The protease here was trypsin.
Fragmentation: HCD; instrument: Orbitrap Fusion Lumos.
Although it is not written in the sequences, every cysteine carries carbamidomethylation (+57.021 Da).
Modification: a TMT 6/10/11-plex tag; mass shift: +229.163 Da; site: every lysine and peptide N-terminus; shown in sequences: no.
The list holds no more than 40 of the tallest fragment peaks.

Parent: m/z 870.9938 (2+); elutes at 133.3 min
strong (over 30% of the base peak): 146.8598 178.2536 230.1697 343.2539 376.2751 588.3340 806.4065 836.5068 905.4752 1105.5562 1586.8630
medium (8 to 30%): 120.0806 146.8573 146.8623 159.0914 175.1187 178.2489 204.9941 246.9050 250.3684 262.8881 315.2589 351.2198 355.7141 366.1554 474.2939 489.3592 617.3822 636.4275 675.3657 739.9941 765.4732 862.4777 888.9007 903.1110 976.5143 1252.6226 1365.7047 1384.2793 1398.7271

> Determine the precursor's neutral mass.
(m/z − 1.00728) × 2 = 1739.973 Da.

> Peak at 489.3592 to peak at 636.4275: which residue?
Delta = 147.0683; match: phenylalanine (F) (residue mass 147.0684).

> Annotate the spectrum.
120.0806 (F immonium) | 230.1697 (cleaved tag) | 315.2589 (a1) | 343.2539 (b1) | 376.2751 (y1) | 474.2939 (b2) | 489.3592 (y2) | 588.3340 (b3) | 636.4275 (y3) | 675.3657 (b4) | 765.4732 (y4) | 806.4065 (b5) | 836.5068 (y5) | 862.4777 (precursor-NH3++) | 905.4752 (b6) | 976.5143 (b7) | 1105.5562 (b8) | 1252.6226 (b9) | 1365.7047 (b10) | 1398.7271 (y10)

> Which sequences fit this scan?
LMNSMVAEFLK [high, 99%]

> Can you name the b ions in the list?
b1, b2, b3, b4, b5, b6, b7, b8, b9 and b10.